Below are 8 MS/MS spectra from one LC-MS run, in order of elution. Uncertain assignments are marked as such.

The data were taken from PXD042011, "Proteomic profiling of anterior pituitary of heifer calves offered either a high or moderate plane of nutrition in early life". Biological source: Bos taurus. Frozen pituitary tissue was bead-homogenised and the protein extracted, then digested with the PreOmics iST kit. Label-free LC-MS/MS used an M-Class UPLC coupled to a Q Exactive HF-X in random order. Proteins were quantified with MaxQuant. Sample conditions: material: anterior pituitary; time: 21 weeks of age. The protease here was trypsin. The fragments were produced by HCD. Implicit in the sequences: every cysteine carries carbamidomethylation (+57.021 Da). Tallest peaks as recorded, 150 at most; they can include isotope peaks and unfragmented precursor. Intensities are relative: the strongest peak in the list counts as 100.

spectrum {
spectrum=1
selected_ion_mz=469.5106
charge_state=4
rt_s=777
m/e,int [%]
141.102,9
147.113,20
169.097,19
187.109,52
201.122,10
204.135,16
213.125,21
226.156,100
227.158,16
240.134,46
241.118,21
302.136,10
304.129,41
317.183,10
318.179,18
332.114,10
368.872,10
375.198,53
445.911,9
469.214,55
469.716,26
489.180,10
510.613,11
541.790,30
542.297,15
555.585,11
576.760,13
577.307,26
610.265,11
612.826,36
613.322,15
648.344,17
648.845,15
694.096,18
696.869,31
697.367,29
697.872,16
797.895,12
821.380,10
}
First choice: KEPKPAAAPRPSGGGVGGGGK - very likely
Assignments:
  226.16 internal PK
  375.20 y5
  187.11 y2-NH3
  240.13 b2-H2O
  612.83 y15^2+
  696.87 y17^2+
  541.79 y13^2+
  697.37 y17^2+ M+1
  577.31 y14^2+
  241.12 b2-NH3
  147.11 y1
  169.10 b3-H2O^2+
  318.18 y4
  648.34 y16^2+
  227.16 internal PK M+1
  697.87 y17^2+ M+2
  204.14 y2
  542.30 y13^2+ M+1
  613.32 y15^2+ M+1
  648.85 y16^2+ M+1

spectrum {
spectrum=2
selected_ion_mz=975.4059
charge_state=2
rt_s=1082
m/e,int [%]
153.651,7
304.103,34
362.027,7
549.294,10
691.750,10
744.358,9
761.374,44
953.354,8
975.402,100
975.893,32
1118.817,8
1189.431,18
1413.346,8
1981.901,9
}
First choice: LEGEEEEEEDPDRSMR - toss-up
Assignments:
  975.40 precursor^2+
  761.37 y6
  1189.43 b10
  549.29 y4
  744.36 y6-NH3

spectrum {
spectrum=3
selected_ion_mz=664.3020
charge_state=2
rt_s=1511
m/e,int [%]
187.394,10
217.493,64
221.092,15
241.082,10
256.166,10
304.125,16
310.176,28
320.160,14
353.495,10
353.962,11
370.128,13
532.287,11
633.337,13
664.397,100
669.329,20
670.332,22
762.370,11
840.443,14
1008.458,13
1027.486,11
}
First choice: YGVMDETTAQGR - very likely
Assignments:
  221.09 b2
  320.16 b3
  633.34 y6
  1008.46 y9
  532.29 y5
  762.37 y7

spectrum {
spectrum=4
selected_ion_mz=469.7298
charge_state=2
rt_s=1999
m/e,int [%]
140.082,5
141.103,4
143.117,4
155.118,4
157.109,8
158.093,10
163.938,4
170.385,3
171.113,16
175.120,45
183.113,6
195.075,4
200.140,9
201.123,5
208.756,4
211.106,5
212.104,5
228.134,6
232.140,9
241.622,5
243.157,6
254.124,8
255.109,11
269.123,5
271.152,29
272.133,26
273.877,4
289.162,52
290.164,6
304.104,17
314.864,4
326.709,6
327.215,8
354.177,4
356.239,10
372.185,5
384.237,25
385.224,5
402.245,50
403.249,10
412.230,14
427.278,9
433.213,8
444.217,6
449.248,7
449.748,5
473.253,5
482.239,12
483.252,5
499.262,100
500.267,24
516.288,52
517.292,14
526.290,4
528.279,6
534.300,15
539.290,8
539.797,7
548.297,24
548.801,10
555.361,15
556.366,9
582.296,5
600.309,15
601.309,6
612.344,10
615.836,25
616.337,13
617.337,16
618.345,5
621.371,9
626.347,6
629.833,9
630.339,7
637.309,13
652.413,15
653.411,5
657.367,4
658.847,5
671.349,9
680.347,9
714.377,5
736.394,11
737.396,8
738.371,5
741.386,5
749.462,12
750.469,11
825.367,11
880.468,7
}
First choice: LGMGFGNSR - very likely
Assignments:
  175.12 y1
  171.11 b2
  637.31 y6
  825.37 y8
  158.09 y1-NH3
  433.21 y4
  157.11 y1-H2O
  143.12 a2
Likely co-fragmented peptide: KGGDGIKPPPIIGR, 3+, precursor 468.95. Ions: y2 232.14, b6 528.28, y5 555.36, y6 652.41, y7 749.46

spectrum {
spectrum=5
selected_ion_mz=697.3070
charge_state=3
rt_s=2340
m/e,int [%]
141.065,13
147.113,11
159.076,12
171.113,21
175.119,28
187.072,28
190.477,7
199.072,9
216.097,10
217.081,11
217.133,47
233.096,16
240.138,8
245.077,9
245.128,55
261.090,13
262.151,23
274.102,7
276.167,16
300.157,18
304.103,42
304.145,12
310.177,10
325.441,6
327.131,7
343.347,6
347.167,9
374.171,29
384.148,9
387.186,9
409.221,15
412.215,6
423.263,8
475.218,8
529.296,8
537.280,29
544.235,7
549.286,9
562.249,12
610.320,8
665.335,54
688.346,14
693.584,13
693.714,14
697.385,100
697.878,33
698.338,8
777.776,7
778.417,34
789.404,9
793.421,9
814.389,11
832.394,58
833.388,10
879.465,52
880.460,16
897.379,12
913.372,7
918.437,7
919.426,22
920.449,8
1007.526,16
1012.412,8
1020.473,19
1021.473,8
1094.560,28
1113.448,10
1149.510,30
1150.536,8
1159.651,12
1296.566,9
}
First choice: ADEEQKLYTDDEDDIYK - very likely
Assignments:
  187.07 b2
  897.38 y7
  159.08 a2
  814.39 b7
  147.11 y1
  310.18 y2
  1113.45 y9
  1012.41 y8
  423.26 y3
Likely co-fragmented peptide: LGESQTLQQFSR, 2+, precursor 697.36. Ions: b2 171.11, y1 175.12, y2 262.15, b3 300.16, b4 387.19, y3 409.22, y4 537.28, y5 665.34, y6 778.42, y7 879.47, y8 1007.53, y9 1094.56

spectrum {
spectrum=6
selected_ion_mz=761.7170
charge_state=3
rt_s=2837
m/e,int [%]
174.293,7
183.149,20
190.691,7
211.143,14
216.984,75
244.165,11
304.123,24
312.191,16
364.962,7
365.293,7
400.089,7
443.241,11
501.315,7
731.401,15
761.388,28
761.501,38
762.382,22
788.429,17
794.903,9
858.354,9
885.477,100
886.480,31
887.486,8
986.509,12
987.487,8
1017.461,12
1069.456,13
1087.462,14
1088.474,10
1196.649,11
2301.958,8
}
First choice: GTQADHFTQTPLTPGTEVQVR - very likely
Assignments:
  885.48 y8
  886.48 y8 M+1
  183.15 internal PL-CO
  788.43 y7
  312.19 internal TPL
  731.40 y6
  1087.46 b10
  211.14 internal PL
  1069.46 b10-H2O
  986.51 y9
  1196.65 y11
  443.24 y8^2+
  1088.47 b10 M+1
  858.35 b8
  887.49 y8 M+2
  501.32 y4

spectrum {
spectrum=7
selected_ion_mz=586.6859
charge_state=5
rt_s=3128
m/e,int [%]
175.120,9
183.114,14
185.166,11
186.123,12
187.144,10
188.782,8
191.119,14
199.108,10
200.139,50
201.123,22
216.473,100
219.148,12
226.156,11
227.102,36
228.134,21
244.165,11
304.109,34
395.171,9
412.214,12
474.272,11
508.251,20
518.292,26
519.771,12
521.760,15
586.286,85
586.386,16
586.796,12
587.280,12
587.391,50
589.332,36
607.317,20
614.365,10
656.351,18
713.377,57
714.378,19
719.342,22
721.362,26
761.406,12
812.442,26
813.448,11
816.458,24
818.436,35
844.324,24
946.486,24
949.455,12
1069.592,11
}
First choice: AADHLVNVEVPKADSDDDPEVGAGLHMK - very likely
Assignments:
  713.38 y7
  721.36 b7
  812.44 y8
  228.13 internal VGA
  607.32 b6
  508.25 b5
  714.38 y7 M+1
  656.35 y6
  519.77 y10^2+
  949.46 b9
  813.45 y8 M+1
  395.17 b4

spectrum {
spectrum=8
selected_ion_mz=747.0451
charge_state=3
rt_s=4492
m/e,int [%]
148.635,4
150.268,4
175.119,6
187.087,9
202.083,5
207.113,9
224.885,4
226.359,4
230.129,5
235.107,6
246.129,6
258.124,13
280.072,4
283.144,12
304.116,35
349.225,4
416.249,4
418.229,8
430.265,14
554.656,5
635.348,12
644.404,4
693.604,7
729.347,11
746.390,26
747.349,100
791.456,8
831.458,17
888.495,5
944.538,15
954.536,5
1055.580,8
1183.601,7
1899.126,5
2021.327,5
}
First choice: AWFSWLHHSQAGPVPLSYR - very likely
Assignments:
  831.46 y7
  258.12 b2
  635.35 y5
  175.12 y1
  888.50 y8
  230.13 a2